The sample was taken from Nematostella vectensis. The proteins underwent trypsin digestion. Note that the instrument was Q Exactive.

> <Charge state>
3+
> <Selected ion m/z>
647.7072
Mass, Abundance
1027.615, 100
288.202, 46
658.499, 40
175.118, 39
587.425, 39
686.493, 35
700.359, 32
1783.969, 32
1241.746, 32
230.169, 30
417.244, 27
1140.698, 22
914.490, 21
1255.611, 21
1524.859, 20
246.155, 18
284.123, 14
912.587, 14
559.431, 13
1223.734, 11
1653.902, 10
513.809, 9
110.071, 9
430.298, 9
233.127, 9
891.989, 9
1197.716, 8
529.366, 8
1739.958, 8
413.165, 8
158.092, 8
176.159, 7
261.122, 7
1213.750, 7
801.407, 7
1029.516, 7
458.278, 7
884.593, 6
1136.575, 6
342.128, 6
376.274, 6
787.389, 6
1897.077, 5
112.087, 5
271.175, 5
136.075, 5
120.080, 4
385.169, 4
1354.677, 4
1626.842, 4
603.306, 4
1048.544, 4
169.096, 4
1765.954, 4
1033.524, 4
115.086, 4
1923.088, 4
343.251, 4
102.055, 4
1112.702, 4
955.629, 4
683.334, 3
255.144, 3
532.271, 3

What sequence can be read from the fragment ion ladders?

The precursor ion (m/z 647.7072, charge 3+) has a neutral mass of 1940.100 Da.

The y ions, taken from the C-terminus, build up from water plus a proton (19.018):
y1 175.118: +156.100 = R
y2 288.202: +113.084 = L/I
y3 417.244: +129.042 = E
y4 532.271: +115.027 = D
y5 603.306: +71.035 = A
y6 700.359: +97.053 = P
y7 801.407: +101.048 = T
y8 914.490: +113.083 = L/I
y9 1029.516: +115.026 = D
y11 1255.611: +226.095 = tentatively E + P, order unknown
y12 1354.677: +99.066 = V
Subtracting the last y ion from MH+: 586.43 = K(+229.16) with the terminal +229.16

b ladder (N-terminus first), start = proton (1.007):
b1 587.425: +586.418 = K(+229.16) with the terminal +229.16
b2 686.493: +99.068 = V
b4 912.587: +226.094 = tentatively E + P, order unknown
b5 1027.615: +115.028 = D
b6 1140.698: +113.083 = L/I
b7 1241.746: +101.048 = T
b(n) 1524.859: +283.113 = tentatively P + W, order unknown
b(n) 1653.902: +129.043 = E
Mass difference, last b ion to MH+ minus H2O: 269.19 = tentatively L/I + R, order unknown

These steps get as far as (tmt)-K(tmt)V<gap 226.094>DLTPADELR, leaving the gaps open. L = Leu or Ile.

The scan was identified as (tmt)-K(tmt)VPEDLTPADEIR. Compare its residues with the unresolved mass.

PE weighs 226.095, for the gap of 226.094.
Calculated mass 1940.098 Da; observed 1940.100 Da.

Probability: 99%
Marked peaks:
| m/z | ion |
|---|---|
| 1027.615 | b5 |
| 288.202 | y2 |
| 658.499 | a2 |
| 175.118 | y1 |
| 587.425 | b1 |
| 686.493 | b2 |
| 700.359 | y6 |
| 1241.746 | b7 |
| 230.169 | cleaved tag |
| 417.244 | y3 |
| 1140.698 | b6 |
| 914.490 | y8 |
| 1255.611 | y11 |
| 1524.859 | b10 |
| 284.123 | PAD internal |
| 912.587 | b4 |
| 559.431 | a1 |
| 1223.734 | b7-H2O |
| 1653.902 | b11 |
| 413.165 | PADE internal |
| 158.092 | y1-NH3 |
| 1213.750 | a7 |
| 801.407 | y7 |
| 1029.516 | y9 |
| 884.593 | a4 |
| 342.128 | PED internal |
| 112.087 | imm R-NH3 |
| 271.175 | y2-NH3 |
| 385.169 | TPAD internal |
| 1354.677 | y12 |
| 603.306 | y5 |
| 169.096 | PA internal |
| 102.055 | imm E |
| 1112.702 | a6 |
| 683.334 | y6-NH3 |
| 532.271 | y4 |